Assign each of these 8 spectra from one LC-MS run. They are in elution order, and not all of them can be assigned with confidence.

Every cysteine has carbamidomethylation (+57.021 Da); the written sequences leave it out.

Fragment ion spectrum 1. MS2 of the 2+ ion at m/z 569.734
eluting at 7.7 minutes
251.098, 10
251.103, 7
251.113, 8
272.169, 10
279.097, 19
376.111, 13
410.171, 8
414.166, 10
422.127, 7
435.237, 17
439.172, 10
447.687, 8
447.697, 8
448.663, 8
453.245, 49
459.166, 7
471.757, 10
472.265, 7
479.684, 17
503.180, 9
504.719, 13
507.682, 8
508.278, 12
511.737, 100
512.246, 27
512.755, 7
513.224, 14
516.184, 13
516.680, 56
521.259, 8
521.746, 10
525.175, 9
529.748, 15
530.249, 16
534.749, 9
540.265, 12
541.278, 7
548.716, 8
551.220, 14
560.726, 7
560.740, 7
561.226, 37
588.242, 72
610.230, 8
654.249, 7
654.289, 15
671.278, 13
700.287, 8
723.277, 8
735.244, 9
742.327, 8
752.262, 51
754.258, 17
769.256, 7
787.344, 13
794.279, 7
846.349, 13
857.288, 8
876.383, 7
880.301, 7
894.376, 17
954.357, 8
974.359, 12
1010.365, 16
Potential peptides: {"KGPST[+79.9663]PY[+79.9663]TK": 0.80, "KGPS[+79.9663]TPY[+79.9663]TK": 0.10, "KGPST[+79.9663]PYT[+79.9663]K": 0.10}
Localization is not certain.
Protein: SWI/SNF complex subunit SMARCC2 (SMARCC2, Q8TAQ2)
Fragment ions for the leading candidate:
251.098, 10 ?
251.103, 7 ?
251.113, 8 ?
272.169, 10 ?
279.097, 19 ?
376.111, 13 ?
410.171, 8 ?
414.166, 10 ?
422.127, 7 ?
435.237, 17 ?
439.172, 10 ?
447.687, 8 b8-H3PO4 2+
447.697, 8 ?
448.663, 8 ?
453.245, 49 b5-H3PO4
459.166, 7 ?
471.757, 10 ?
472.265, 7 ?
479.684, 17 ?
503.180, 9 ?
504.719, 13 ?
507.682, 8 ?
508.278, 12 ?
511.737, 100 ?
512.246, 27 ?
512.755, 7 ?
513.224, 14 ?
516.184, 13 ?
516.680, 56 ?
521.259, 8 ?
521.746, 10 ?
525.175, 9 ?
529.748, 15 ?
530.249, 16 ?
534.749, 9 ?
540.265, 12 ?
541.278, 7 ?
548.716, 8 ?
551.220, 14 b5
560.726, 7 precursor-H2O 2+
560.740, 7 ?
561.226, 37 precursor-NH3 2+
588.242, 72 y4
610.230, 8 ?
654.249, 7 ?
654.289, 15 ?
671.278, 13 y5-H3PO4
700.287, 8 ?
723.277, 8 ?
735.244, 9 ?
742.327, 8 ?
752.262, 51 ?
754.258, 17 ?
769.256, 7 y5
787.344, 13 ?
794.279, 7 ?
846.349, 13 ?
857.288, 8 ?
876.383, 7 ?
880.301, 7 ?
894.376, 17 b8-H3PO4
954.357, 8 ?
974.359, 12 b8-H2O
1010.365, 16 y8

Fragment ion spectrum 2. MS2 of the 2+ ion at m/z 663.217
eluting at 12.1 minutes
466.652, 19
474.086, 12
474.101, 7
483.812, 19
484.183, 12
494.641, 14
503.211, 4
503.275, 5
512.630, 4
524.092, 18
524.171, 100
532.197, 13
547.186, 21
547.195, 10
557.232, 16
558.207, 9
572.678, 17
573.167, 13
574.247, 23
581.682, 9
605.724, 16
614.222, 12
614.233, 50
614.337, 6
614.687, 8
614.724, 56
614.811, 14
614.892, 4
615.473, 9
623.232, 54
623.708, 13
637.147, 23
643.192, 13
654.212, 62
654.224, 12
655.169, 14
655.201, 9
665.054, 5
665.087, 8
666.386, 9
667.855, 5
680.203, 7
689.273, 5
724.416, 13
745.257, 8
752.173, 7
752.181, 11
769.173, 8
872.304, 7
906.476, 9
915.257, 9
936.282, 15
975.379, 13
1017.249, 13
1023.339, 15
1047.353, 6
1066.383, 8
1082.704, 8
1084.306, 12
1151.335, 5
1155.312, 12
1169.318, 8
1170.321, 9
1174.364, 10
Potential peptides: {"YDDY[+79.9663]DRY[+79.9663]R": 0.95}
Modifications: phosphorylation on Y4 and phosphorylation on Y7
Backbone bonds with an ion: 5 of 7
Protein: Serine/arginine-rich splicing factor 10 (SRSF10, O75494)
Fragment ions:
466.652, 19 y5 2+
474.086, 12 internal-DDY[+79.9663]
474.101, 7 ?
483.812, 19 ?
484.183, 12 ?
494.641, 14 ?
503.211, 4 ?
503.275, 5 ?
512.630, 4 ?
524.092, 18 ?
524.171, 100 y6 2+
532.197, 13 ?
547.186, 21 ?
547.195, 10 ?
557.232, 16 y3-NH3
558.207, 9 ?
572.678, 17 y7-H2O 2+
573.167, 13 y7-NH3 2+
574.247, 23 y3
581.682, 9 y7 2+
605.724, 16 ?
614.222, 12 precursor-H3PO4 2+
614.233, 50 ?
614.337, 6 ?
614.687, 8 ?
614.724, 56 ?
614.811, 14 ?
614.892, 4 ?
615.473, 9 ?
623.232, 54 ?
623.708, 13 ?
637.147, 23 b4
643.192, 13 ?
654.212, 62 precursor-H2O 2+
654.224, 12 ?
655.169, 14 ?
655.201, 9 ?
665.054, 5 ?
665.087, 8 ?
666.386, 9 ?
667.855, 5 ?
680.203, 7 ?
689.273, 5 y4
724.416, 13 ?
745.257, 8 ?
752.173, 7 ?
752.181, 11 b5
769.173, 8 ?
872.304, 7 ?
906.476, 9 ?
915.257, 9 ?
936.282, 15 ?
975.379, 13 ?
1017.249, 13 ?
1023.339, 15 ?
1047.353, 6 y6
1066.383, 8 ?
1082.704, 8 ?
1084.306, 12 ?
1151.335, 5 ?
1155.312, 12 ?
1169.318, 8 ?
1170.321, 9 ?
1174.364, 10 ?

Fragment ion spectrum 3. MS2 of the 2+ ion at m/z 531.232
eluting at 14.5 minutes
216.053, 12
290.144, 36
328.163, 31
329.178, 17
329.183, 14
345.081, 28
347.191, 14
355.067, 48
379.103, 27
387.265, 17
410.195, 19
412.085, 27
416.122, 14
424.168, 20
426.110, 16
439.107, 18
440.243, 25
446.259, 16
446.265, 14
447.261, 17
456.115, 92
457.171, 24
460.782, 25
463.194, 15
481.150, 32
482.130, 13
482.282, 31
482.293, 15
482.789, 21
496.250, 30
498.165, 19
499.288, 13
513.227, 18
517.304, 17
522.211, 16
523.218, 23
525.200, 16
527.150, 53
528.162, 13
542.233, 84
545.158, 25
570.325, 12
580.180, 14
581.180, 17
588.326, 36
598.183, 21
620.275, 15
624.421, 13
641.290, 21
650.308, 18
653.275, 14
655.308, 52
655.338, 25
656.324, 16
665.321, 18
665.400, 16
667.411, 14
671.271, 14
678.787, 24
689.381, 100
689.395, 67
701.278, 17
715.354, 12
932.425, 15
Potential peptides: {"EY[+79.9663]TAAVEAK": 0.99}
Modifications: phosphorylation on Y2
Backbone bonds with an ion: 6 of 8
Protein: Prohibitin-2 (PHB2, Q99623)
Fragment ions:
216.053, 12 ?
290.144, 36 ?
328.163, 31 ?
329.178, 17 ?
329.183, 14 y3-H2O
345.081, 28 a2
347.191, 14 y3
355.067, 48 b2-H2O
379.103, 27 ?
387.265, 17 ?
410.195, 19 ?
412.085, 27 ?
416.122, 14 internal-Y[+79.9663]TA
424.168, 20 ?
426.110, 16 ?
439.107, 18 ?
440.243, 25 ?
446.259, 16 y4
446.265, 14 ?
447.261, 17 ?
456.115, 92 b3-H2O
457.171, 24 ?
460.782, 25 ?
463.194, 15 ?
481.150, 32 ?
482.130, 13 ?
482.282, 31 ?
482.293, 15 ?
482.789, 21 ?
496.250, 30 ?
498.165, 19 ?
499.288, 13 y5-H2O
513.227, 18 ?
517.304, 17 y5
522.211, 16 ?
523.218, 23 ?
525.200, 16 ?
527.150, 53 b4-H2O
528.162, 13 ?
542.233, 84 ?
545.158, 25 b4
570.325, 12 y6-H2O
580.180, 14 ?
581.180, 17 ?
588.326, 36 y6
598.183, 21 b5-H2O
620.275, 15 ?
624.421, 13 ?
641.290, 21 ?
650.308, 18 ?
653.275, 14 ?
655.308, 52 ?
655.338, 25 ?
656.324, 16 ?
665.321, 18 ?
665.400, 16 ?
667.411, 14 ?
671.271, 14 ?
678.787, 24 ?
689.381, 100 y7
689.395, 67 ?
701.278, 17 ?
715.354, 12 ?
932.425, 15 y8

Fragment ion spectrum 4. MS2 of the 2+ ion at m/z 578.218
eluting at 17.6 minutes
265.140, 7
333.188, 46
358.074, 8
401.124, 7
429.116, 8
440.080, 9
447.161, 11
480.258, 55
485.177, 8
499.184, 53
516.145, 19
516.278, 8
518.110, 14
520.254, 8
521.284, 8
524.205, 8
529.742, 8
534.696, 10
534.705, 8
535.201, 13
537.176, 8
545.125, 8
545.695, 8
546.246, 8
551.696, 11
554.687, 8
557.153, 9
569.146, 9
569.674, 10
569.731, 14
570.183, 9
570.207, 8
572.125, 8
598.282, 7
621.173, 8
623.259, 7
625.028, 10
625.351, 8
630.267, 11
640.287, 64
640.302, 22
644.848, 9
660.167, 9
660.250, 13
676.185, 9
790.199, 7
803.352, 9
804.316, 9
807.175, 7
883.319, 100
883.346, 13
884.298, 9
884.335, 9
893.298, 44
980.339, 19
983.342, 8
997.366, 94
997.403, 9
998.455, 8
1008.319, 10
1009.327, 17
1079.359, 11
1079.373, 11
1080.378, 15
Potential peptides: {"SANY[+79.9663]CFASR": 0.99}
Modifications: phosphorylation on Y4
Backbone bonds with an ion: 6 of 8
Protein: Poly [ADP-ribose] polymerase 2 (PARP2, Q9UGN5)
Fragment ions:
265.140, 7 ?
333.188, 46 y3
358.074, 8 ?
401.124, 7 ?
429.116, 8 internal-ANY[+79.9663]
440.080, 9 ?
447.161, 11 ?
480.258, 55 y4
485.177, 8 ?
499.184, 53 y7 2+
516.145, 19 b4
516.278, 8 ?
518.110, 14 internal-NY[+79.9663]C
520.254, 8 ?
521.284, 8 ?
524.205, 8 ?
529.742, 8 ?
534.696, 10 ?
534.705, 8 y8 2+
535.201, 13 ?
537.176, 8 ?
545.125, 8 ?
545.695, 8 ?
546.246, 8 ?
551.696, 11 ?
554.687, 8 ?
557.153, 9 ?
569.146, 9 ?
569.674, 10 ?
569.731, 14 ?
570.183, 9 ?
570.207, 8 ?
572.125, 8 ?
598.282, 7 ?
621.173, 8 ?
623.259, 7 y5-NH3
625.028, 10 ?
625.351, 8 ?
630.267, 11 ?
640.287, 64 y5
640.302, 22 ?
644.848, 9 ?
660.167, 9 ?
660.250, 13 ?
676.185, 9 b5
790.199, 7 ?
803.352, 9 ?
804.316, 9 ?
807.175, 7 ?
883.319, 100 y6
883.346, 13 ?
884.298, 9 ?
884.335, 9 ?
893.298, 44 ?
980.339, 19 y7-NH3
983.342, 8 ?
997.366, 94 y7
997.403, 9 ?
998.455, 8 ?
1008.319, 10 ?
1009.327, 17 ?
1079.359, 11 ?
1079.373, 11 ?
1080.378, 15 ?

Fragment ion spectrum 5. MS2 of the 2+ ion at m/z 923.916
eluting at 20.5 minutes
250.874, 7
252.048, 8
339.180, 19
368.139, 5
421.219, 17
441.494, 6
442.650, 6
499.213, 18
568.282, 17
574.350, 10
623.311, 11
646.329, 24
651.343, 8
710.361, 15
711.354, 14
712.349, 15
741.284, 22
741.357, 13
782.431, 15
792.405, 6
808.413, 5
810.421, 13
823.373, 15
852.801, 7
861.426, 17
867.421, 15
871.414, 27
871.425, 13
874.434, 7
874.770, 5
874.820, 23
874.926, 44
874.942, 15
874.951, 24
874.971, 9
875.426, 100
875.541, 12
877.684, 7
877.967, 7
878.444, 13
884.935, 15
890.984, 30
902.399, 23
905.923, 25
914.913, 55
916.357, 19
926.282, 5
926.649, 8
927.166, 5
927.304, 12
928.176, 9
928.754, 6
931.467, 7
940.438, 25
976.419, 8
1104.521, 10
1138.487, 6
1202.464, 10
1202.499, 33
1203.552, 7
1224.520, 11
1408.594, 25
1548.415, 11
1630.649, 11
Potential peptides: {"HLSTPSSVS[+79.9663]PEPQDSAK": 0.70, "HLSTPSS[+79.9663]VSPEPQDSAK": 0.20}
Localization is not certain.
Protein: Rho guanine nucleotide exchange factor 12 (ARHGEF12, Q9NZN5)
Fragment ions for the leading candidate:
250.874, 7 ?
252.048, 8 ?
339.180, 19 ?
368.139, 5 ?
421.219, 17 b4-H2O
441.494, 6 ?
442.650, 6 ?
499.213, 18 internal-PQDSA
568.282, 17 ?
574.350, 10 ?
623.311, 11 b6
646.329, 24 ?
651.343, 8 ?
710.361, 15 ?
711.354, 14 ?
712.349, 15 ?
741.284, 22 ?
741.357, 13 ?
782.431, 15 ?
792.405, 6 ?
808.413, 5 ?
810.421, 13 ?
823.373, 15 ?
852.801, 7 ?
861.426, 17 ?
867.421, 15 ?
871.414, 27 y8
871.425, 13 ?
874.434, 7 ?
874.770, 5 ?
874.820, 23 ?
874.926, 44 precursor-H3PO4 2+
874.942, 15 ?
874.951, 24 ?
874.971, 9 ?
875.426, 100 ?
875.541, 12 ?
877.684, 7 ?
877.967, 7 ?
878.444, 13 b9-H3PO4
884.935, 15 ?
890.984, 30 ?
902.399, 23 ?
905.923, 25 ?
914.913, 55 precursor-H2O 2+
916.357, 19 ?
926.282, 5 ?
926.649, 8 ?
927.166, 5 ?
927.304, 12 ?
928.176, 9 ?
928.754, 6 ?
931.467, 7 ?
940.438, 25 y9-H3PO4
976.419, 8 b9
1104.521, 10 b11-H3PO4
1138.487, 6 ?
1202.464, 10 ?
1202.499, 33 b11
1203.552, 7 ?
1224.520, 11 y11
1408.594, 25 y13
1548.415, 11 ?
1630.649, 11 ?

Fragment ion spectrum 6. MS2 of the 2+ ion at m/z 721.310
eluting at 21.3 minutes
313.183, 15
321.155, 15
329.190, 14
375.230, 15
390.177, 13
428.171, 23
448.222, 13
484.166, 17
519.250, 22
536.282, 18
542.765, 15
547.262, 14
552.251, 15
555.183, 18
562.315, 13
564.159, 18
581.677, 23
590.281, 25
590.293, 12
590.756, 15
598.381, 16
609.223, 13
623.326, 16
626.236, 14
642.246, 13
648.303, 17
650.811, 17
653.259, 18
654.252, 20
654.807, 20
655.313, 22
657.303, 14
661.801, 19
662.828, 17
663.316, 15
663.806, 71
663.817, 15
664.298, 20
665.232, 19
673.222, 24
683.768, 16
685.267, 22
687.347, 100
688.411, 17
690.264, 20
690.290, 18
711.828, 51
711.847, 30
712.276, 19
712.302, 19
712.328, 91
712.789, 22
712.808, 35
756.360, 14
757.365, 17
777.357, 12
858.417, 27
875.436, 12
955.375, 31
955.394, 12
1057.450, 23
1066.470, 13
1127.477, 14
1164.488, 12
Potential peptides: {"WGAATTS[+79.9663]PAASDAR": 0.95}
Modifications: phosphorylation on S7
Backbone bonds with an ion: 6 of 13
Protein: Poly(ADP-ribose) glycohydrolase (PARG, Q86W56)
Fragment ions:
313.183, 15 ?
321.155, 15 ?
329.190, 14 ?
375.230, 15 ?
390.177, 13 ?
428.171, 23 ?
448.222, 13 y4
484.166, 17 ?
519.250, 22 y5
536.282, 18 ?
542.765, 15 ?
547.262, 14 ?
552.251, 15 ?
555.183, 18 ?
562.315, 13 ?
564.159, 18 ?
581.677, 23 ?
590.281, 25 ?
590.293, 12 y6
590.756, 15 y12-H2O 2+
598.381, 16 ?
609.223, 13 ?
623.326, 16 ?
626.236, 14 ?
642.246, 13 ?
648.303, 17 ?
650.811, 17 ?
653.259, 18 ?
654.252, 20 ?
654.807, 20 ?
655.313, 22 ?
657.303, 14 b7-H3PO4
661.801, 19 ?
662.828, 17 ?
663.316, 15 ?
663.806, 71 ?
663.817, 15 ?
664.298, 20 ?
665.232, 19 ?
673.222, 24 ?
683.768, 16 ?
685.267, 22 ?
687.347, 100 y7
688.411, 17 ?
690.264, 20 ?
690.290, 18 ?
711.828, 51 ?
711.847, 30 ?
712.276, 19 ?
712.302, 19 precursor-H2O 2+
712.328, 91 ?
712.789, 22 ?
712.808, 35 precursor-NH3 2+
756.360, 14 y8-H3PO4
757.365, 17 ?
777.357, 12 ?
858.417, 27 ?
875.436, 12 ?
955.375, 31 ?
955.394, 12 y9
1057.450, 23 ?
1066.470, 13 ?
1127.477, 14 y11
1164.488, 12 ?

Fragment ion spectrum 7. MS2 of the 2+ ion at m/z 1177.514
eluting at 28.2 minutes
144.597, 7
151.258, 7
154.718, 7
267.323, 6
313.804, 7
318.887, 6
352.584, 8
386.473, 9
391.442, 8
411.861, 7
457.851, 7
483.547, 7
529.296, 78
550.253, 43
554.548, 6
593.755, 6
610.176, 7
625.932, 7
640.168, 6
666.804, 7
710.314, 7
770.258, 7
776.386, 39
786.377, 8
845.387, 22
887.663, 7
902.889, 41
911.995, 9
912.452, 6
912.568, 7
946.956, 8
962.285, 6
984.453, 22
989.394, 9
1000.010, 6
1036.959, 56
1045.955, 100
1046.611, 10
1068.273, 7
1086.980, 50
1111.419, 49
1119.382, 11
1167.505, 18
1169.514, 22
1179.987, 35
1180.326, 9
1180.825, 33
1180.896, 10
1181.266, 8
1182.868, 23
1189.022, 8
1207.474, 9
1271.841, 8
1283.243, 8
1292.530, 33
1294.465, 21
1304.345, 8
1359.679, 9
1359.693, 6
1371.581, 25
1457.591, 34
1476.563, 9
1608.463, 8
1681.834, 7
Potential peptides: {"YTPTSPSYSPSSPEYT[+79.9663]PTSPK": 0.75, "YTPTSPSYSPSSPEY[+79.9663]TPTSPK": 0.05}
Localization is not certain.
Fragment ions for the leading candidate:
144.597, 7 ?
151.258, 7 ?
154.718, 7 ?
267.323, 6 ?
313.804, 7 ?
318.887, 6 ?
352.584, 8 ?
386.473, 9 ?
391.442, 8 ?
411.861, 7 ?
457.851, 7 ?
483.547, 7 ?
529.296, 78 y5
550.253, 43 b5
554.548, 6 ?
593.755, 6 y10 2+
610.176, 7 ?
625.932, 7 ?
640.168, 6 ?
666.804, 7 ?
710.314, 7 y6
770.258, 7 ?
776.386, 39 ?
786.377, 8 ?
845.387, 22 ?
887.663, 7 ?
902.889, 41 y16 2+
911.995, 9 ?
912.452, 6 ?
912.568, 7 ?
946.956, 8 ?
962.285, 6 ?
984.453, 22 ?
989.394, 9 ?
1000.010, 6 ?
1036.959, 56 ?
1045.955, 100 ?
1046.611, 10 ?
1068.273, 7 ?
1086.980, 50 y20-H2O 2+
1111.419, 49 ?
1119.382, 11 ?
1167.505, 18 ?
1169.514, 22 ?
1179.987, 35 ?
1180.326, 9 ?
1180.825, 33 ?
1180.896, 10 ?
1181.266, 8 ?
1182.868, 23 ?
1189.022, 8 ?
1207.474, 9 ?
1271.841, 8 ?
1283.243, 8 ?
1292.530, 33 ?
1294.465, 21 ?
1304.345, 8 ?
1359.679, 9 ?
1359.693, 6 ?
1371.581, 25 ?
1457.591, 34 ?
1476.563, 9 ?
1608.463, 8 ?
1681.834, 7 ?

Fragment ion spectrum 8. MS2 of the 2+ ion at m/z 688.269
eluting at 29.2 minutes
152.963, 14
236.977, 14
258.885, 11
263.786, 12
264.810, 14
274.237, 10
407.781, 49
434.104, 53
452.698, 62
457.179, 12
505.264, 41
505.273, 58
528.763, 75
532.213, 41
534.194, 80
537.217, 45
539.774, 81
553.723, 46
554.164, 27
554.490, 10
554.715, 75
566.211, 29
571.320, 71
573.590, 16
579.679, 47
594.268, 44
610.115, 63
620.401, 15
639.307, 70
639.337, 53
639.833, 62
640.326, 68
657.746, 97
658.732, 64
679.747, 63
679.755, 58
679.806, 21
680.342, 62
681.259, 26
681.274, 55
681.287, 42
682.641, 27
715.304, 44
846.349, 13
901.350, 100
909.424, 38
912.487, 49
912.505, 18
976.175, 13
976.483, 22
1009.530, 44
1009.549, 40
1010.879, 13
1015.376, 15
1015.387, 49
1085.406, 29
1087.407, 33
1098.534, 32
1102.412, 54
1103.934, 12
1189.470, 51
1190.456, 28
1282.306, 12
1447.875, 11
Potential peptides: {"WSSNGYFY[+79.9663]SGK": 0.99}
Modifications: phosphorylation on Y8
Backbone bonds with an ion: 7 of 10
Protein: TP53-binding protein 1 (TP53BP1, Q12888)
Fragment ions:
152.963, 14 ?
236.977, 14 ?
258.885, 11 ?
263.786, 12 ?
264.810, 14 ?
274.237, 10 ?
407.781, 49 ?
434.104, 53 ?
452.698, 62 ?
457.179, 12 b4-H2O
505.264, 41 ?
505.273, 58 ?
528.763, 75 ?
532.213, 41 b5
534.194, 80 y4
537.217, 45 ?
539.774, 81 ?
553.723, 46 ?
554.164, 27 ?
554.490, 10 ?
554.715, 75 ?
566.211, 29 ?
571.320, 71 ?
573.590, 16 ?
579.679, 47 ?
594.268, 44 ?
610.115, 63 ?
620.401, 15 ?
639.307, 70 ?
639.337, 53 ?
639.833, 62 ?
640.326, 68 ?
657.746, 97 ?
658.732, 64 ?
679.747, 63 ?
679.755, 58 precursor-NH3 2+
679.806, 21 ?
680.342, 62 ?
681.259, 26 y5
681.274, 55 ?
681.287, 42 ?
682.641, 27 ?
715.304, 44 ?
846.349, 13 ?
901.350, 100 y7
909.424, 38 ?
912.487, 49 ?
912.505, 18 ?
976.175, 13 ?
976.483, 22 ?
1009.530, 44 ?
1009.549, 40 ?
1010.879, 13 ?
1015.376, 15 ?
1015.387, 49 y8
1085.406, 29 y9-NH3
1087.407, 33 ?
1098.534, 32 ?
1102.412, 54 y9
1103.934, 12 ?
1189.470, 51 y10
1190.456, 28 ?
1282.306, 12 ?
1447.875, 11 ?

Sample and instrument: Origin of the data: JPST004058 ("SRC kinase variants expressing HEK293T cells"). Sample: Homo sapiens. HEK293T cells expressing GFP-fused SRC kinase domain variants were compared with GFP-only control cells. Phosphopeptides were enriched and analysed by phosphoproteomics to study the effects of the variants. Sample conditions: strain: HEK293T; material: cell lysate; extract: TiO2 phosphopeptide enrichment. The proteins were cleaved with trypsin.